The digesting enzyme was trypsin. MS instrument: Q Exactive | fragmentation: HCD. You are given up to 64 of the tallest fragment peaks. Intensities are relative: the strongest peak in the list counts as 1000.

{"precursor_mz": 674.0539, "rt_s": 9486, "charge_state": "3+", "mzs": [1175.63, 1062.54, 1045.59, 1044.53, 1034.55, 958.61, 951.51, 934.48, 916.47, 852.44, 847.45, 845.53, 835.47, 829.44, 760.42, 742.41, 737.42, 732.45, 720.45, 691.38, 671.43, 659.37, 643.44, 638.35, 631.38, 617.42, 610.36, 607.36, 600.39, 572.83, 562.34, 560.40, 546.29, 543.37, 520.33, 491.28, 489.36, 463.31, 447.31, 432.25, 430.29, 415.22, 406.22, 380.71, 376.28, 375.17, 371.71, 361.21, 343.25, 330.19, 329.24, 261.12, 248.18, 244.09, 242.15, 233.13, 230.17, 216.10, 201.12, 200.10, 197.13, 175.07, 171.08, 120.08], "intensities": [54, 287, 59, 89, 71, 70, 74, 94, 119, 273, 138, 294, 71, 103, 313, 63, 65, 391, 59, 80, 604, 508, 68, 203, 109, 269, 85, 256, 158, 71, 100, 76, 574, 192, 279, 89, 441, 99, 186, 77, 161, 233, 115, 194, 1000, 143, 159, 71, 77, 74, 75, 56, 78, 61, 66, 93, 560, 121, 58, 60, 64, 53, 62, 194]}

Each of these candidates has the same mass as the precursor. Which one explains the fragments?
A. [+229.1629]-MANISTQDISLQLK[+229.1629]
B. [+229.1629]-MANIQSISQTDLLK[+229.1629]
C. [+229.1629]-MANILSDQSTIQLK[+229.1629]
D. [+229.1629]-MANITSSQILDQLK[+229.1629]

The answer is [+229.1629]-MANITSSQILDQLK[+229.1629], option D.

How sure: near certain, 99%
Annotation:
175.07  int(SS)
216.10  int(SQ)
230.17  tag ion
242.15  int(QI)
244.09  int(DQ)
361.21  b1
376.28  y1
432.25  b2
489.36  y2
546.29  b3
600.39  y3-NH3
617.42  y3
631.38  a4
659.37  b4
732.45  y4
742.41  b5-H2O
760.42  b5
829.44  b6-H2O
845.53  y5
847.45  b6
916.47  b7-H2O
934.48  b7
958.61  y6
1034.55  a8
1044.53  b8-H2O
1062.54  b8
1175.63  b9